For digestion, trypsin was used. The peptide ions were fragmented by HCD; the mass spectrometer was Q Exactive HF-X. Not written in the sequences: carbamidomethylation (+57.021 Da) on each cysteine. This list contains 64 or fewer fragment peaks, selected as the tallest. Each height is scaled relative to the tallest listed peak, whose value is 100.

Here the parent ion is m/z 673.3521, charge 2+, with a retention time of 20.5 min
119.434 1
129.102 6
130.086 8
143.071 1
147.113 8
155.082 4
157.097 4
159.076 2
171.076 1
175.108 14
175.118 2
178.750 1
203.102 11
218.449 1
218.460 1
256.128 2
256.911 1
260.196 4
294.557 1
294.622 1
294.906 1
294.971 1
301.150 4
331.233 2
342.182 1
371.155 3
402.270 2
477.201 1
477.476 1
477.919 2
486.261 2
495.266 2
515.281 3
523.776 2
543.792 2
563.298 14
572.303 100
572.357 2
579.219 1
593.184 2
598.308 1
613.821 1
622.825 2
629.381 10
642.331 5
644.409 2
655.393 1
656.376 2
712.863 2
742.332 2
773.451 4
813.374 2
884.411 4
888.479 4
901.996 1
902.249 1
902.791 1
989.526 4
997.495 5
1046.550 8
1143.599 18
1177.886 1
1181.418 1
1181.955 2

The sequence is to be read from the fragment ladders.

The precursor at m/z 673.3521, charge 2+, has a neutral mass of 1344.690 Da.

y series (read from the C-terminus; start 19.018, water plus a proton):
y1 147.113: +128.095 = K
y2 260.196: +113.083 = L/I
y3 331.233: +71.037 = A
y4 402.270: +71.037 = A
y 644.409: +242.139 = a gap that fits E + L/I, or K + N (order open)
y 773.451: +129.042 = E
y 888.479: +115.028 = D
y 989.526: +101.047 = T
y 1046.550: +57.024 = G
y 1143.599: +97.049 = P
Final y -> MH+: 202.10 = a mass that would fit T + T

These steps get as far as [gap 202.10]PGTDE[gap 242.139]AALK, leaving the gaps open. L is written for L/I.

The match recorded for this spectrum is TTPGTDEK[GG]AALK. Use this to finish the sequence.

TT accounts for the 202.10 gap (calc. 202.095).
K[GG] accounts for the 242.139 gap (calc. 242.138).
The peptide's calculated mass is 1344.689 Da.

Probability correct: 0.99
What each peak is:
mz,ion
129.102,y1-18
130.086,y1-17
147.113,y1
155.082,int(PG)
159.076,int(GT)
175.108,a2
203.102,b2
256.128,int(TPG)
260.196,y2
331.233,y3
371.155,int(PGTD)
402.270,y4
486.261,y8-18^2
495.266,y8^2
523.776,y9^2
563.298,y10-18^2
572.303,y10^2
613.821,y11-18^2
622.825,y11^2
644.409,y5
742.332,int(PGTDEK[GG])
773.451,y6
888.479,y7
989.526,y8
1046.550,y9
1143.599,y10